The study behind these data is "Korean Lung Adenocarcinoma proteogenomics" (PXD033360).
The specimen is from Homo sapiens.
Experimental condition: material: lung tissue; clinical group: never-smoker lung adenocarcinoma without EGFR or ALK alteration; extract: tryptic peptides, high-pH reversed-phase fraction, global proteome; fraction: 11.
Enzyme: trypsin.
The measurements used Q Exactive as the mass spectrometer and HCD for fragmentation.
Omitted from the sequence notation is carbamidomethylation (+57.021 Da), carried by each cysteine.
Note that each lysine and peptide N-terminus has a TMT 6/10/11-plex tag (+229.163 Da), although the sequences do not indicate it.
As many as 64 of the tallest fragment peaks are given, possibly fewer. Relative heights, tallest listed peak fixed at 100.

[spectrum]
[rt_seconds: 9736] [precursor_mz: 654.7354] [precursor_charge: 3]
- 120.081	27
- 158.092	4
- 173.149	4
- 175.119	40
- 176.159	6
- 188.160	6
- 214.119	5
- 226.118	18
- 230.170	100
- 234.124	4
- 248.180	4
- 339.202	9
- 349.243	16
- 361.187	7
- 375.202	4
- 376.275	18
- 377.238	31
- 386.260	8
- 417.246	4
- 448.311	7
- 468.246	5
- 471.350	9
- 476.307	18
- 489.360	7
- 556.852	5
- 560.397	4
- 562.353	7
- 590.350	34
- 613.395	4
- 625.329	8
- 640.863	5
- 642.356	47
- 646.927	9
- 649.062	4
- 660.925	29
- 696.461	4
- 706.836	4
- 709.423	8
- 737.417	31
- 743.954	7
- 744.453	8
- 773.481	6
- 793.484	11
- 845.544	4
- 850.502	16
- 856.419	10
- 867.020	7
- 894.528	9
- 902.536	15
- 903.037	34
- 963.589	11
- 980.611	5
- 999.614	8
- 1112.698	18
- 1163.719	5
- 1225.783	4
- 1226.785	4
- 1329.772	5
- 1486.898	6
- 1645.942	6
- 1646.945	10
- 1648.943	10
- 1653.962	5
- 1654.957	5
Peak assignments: 175.12 y_1 +R; 417.25 y_3 +LE; 642.36 y_5 +PQ; 999.61 y_6 +K; 1112.70 y_7 +L; 556.85 y_7++; 1225.78 y_8 +I; 613.40 y_8++; 1486.90 y_10 +NF; 743.95 y_10++; 793.48 y_11++ +V; 377.24 b_1 +F; 476.31 b_2 +V; 590.35 b_3 +N; 737.42 b_4 +F; 850.50 b_5 +I; 963.59 b_6 +L; 660.93 b_7++ +K; 773.48 b_9++ +PQ; 158.09 y_1-NH3; 625.33 y_5-NH3; 349.24 a_1; 448.31 a_2; 562.35 a_3; 709.42 a_4; 649.06 precursor-NH3+++; 214.12 int(VN); 226.12 int(PQ); 339.20 int(PQL); 361.19 int(VNF); 375.20 int(NFI); 468.25 int(PQLE); 471.35 int(LK); 696.46 int(LKPQ); 120.08 imm. F; 230.17 whole tag; 744.45 y_10++ isotope; 1226.79 y_8 isotope
Proposed peptide: FVNFILKPQLER
How sure: 0.99
Molecular formula: C88[13C]8H154N20[15N]2O21 | Calculated monoisotopic mass: 1961.1868 Da | Precursor mass error: -1.2 ppm | Share of listed intensity explained: 74% | From protein: Single Ig IL-1-related receptor (SIGIRR, Q6IA17) | Residues: 180-191 | Organism: Homo sapiens